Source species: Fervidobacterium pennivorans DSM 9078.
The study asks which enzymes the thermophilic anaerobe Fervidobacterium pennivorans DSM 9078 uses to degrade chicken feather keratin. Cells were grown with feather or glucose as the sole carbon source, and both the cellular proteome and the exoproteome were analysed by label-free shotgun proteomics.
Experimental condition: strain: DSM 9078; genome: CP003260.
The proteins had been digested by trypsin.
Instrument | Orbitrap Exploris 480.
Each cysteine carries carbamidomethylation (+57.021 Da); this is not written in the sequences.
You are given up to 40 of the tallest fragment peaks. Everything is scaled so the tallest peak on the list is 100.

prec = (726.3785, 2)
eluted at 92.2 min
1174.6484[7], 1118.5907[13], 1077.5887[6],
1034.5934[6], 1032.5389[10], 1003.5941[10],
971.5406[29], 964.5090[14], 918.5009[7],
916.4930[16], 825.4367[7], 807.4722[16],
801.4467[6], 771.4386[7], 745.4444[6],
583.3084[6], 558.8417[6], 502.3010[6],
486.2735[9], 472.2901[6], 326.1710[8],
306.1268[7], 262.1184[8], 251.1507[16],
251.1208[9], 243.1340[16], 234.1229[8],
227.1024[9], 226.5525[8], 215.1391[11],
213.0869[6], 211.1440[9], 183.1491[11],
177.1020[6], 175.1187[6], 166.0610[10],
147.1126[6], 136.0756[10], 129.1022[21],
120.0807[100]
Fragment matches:
- y1, 175.1187
- b2, 243.1340
- b8, 916.4930
- y4-CH4SO, 472.2901
- y7-CH4SO, 771.4386
- y8-CH4SO, 918.5009
- y8-H2O, 964.5090
- a2, 215.1391
- immonium F, 120.0807
Shortlist: {"IEINFDALITM(ox)R": 0.50, "GFQFPEVEKLEK picked at isotope +1": 0.15, "something unlisted": 0.35}
The evidence is split between these peptides.
Neutral mass: 1450.742 Da